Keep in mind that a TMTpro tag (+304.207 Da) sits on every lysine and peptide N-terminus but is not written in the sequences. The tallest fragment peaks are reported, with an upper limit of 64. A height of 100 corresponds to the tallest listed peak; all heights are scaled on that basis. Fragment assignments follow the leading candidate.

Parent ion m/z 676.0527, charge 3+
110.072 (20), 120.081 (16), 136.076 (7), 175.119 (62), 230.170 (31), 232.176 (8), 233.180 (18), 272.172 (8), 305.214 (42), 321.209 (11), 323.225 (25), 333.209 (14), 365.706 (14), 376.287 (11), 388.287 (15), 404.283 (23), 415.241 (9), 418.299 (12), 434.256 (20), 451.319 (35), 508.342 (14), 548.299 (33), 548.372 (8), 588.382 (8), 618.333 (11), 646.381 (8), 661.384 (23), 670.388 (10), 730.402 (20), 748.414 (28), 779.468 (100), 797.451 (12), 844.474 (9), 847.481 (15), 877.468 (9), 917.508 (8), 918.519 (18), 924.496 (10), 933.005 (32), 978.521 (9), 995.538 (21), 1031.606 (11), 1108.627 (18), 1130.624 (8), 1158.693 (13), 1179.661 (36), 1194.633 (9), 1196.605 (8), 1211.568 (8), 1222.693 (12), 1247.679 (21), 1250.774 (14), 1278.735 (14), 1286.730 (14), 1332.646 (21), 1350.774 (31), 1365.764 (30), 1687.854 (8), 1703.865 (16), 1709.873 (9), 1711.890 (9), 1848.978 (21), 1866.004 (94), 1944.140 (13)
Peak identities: y1 175.119, y4 779.468, y6 995.538, y7 1108.627, y8 1179.661, y9 1278.735, y10 1365.764, b1 434.256, b2 548.299, b3 661.384, b4 748.414, b5 847.481, b6 918.519, b7 1031.606, b9 1247.679, y5-NH3 877.468, y6-NH3 978.521, b4-H2O 730.402, b12-H2O^2 917.508, whole tag 305.214
Leading candidate: ENISVALTDGKDR (confidence 99%)
PTMs: only the fixed ones | Formula: C74[13C]14H150N20[15N]4O29 | Theoretical neutral mass: 2025.1352 Da | Precursor mass error: +0.5 ppm | Share of listed intensity explained: 43% | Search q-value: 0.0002 | Species: Mus musculus | Observed mass: 2025.136 Da | Stretches of unproven order: T8-D9, G10-D12

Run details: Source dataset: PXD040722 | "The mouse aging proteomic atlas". Organism: Mus musculus. Recorded for this sample: strain: C57BL/6J; genotype: wild type; mixed in run: ages 6, 15, 24 and 30 months. Cleavage enzyme: trypsin. Tandem mass spectra were obtained on Orbitrap Fusion Lumos.